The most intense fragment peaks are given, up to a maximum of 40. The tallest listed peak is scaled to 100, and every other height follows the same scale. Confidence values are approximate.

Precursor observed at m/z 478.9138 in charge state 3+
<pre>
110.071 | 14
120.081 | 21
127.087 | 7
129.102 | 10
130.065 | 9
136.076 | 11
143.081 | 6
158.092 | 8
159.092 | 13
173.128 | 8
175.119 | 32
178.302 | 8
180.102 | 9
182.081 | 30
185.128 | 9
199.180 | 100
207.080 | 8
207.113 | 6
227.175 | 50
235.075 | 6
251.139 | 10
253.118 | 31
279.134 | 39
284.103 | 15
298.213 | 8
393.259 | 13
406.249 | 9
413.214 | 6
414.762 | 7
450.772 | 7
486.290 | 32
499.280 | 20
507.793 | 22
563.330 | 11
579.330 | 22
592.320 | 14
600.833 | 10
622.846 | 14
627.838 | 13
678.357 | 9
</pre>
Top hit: [+43.0058]-M[+15.9949]SWADRVNKLR
Estimated confidence: unlikely
Runners-up: none
Neutral mass: 1433.720 Da
Peak assignments: 175.119 -> y1; 393.259 -> y6++; 450.772 -> y7++; 486.290 -> y8++; 579.330 -> y9++; 622.846 -> y10++; 158.092 -> y1-NH3; 159.092 -> imm. W

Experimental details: The material is from Scylla paramamosain. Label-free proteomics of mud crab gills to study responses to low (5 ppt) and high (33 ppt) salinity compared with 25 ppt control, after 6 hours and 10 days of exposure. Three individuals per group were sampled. Protein digestion was performed with trypsin. MS2 spectra: HCD, acquired on Orbitrap Fusion Lumos.